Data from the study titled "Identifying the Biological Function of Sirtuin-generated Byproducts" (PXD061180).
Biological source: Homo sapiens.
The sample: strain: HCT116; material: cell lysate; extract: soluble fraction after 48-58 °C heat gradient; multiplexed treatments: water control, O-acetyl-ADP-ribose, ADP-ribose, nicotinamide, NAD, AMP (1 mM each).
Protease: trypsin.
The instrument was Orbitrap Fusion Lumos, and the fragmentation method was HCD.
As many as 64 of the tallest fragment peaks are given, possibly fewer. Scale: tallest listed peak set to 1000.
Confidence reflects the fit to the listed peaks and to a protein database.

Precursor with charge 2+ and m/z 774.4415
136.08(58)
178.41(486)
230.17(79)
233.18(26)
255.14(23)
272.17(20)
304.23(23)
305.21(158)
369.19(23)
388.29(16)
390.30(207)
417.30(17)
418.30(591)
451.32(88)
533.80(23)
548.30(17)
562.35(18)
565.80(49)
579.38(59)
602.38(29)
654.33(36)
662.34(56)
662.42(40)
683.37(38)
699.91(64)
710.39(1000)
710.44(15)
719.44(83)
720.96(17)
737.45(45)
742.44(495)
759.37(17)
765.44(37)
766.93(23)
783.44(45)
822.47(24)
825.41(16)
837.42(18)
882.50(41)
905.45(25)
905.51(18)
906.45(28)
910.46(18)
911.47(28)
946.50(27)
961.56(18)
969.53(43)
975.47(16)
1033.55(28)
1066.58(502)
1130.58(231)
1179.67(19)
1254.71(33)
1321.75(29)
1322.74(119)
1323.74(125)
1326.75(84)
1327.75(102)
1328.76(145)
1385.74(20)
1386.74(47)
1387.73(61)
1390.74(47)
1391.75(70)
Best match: [TMTpro]-LPSYGM[Oxidation]QK[TMTpro] (prob. 99%)
Modified residues: a TMTpro tag on the N-terminus, oxidation on M6 and a TMTpro tag on K8
Calculated mass: 1546.8674 Da
Precursor mass error: +0.6 ppm
Cleavages seen: 6 of 7
From protein: ATP-dependent DNA/RNA helicase DHX36 (DHX36, Q9H2U1)
Location: 207-214
Protein's organism: Homo sapiens
Precursor neutral mass: 1546.868 Da
Peak identities:
- 136.08: Imm-Y
- 305.21: intact tag
- 390.30: a1
- 418.30: b1
- 451.32: y1
- 533.80: y7-CH4SO^2
- 562.35: y2-NH3
- 565.80: y7^2
- 579.38: y2
- 602.38: b3
- 662.42: y3-CH4SO
- 719.44: y4-CH4SO
- 737.45: a4
- 742.44: precursor-CH4SO^2
- 765.44: b4
- 783.44: y4
- 822.47: b5
- 882.50: y5-CH4SO
- 905.51: b6-CH4SO
- 946.50: y5
- 969.53: y6-CH4SO
- 1066.58: y7-CH4SO
- 1130.58: y7